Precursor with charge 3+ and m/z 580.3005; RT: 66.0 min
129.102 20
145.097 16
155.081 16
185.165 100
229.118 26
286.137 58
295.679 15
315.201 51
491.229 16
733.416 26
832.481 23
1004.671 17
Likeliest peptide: IDGMPGAAGHVLSTSLGR
ID confidence: 0.60
Neutral mass: 1737.880 Da
Identified fragments: b(2) at 229.12, b(3) at 286.14, y(7) at 733.42, y(8) at 832.48

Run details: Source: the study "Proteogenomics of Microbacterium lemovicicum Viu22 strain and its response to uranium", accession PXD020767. This sample is of Microbacterium sp. LEw-1055 origin. Digest: trypsin. The measurements were made on Q Exactive HF.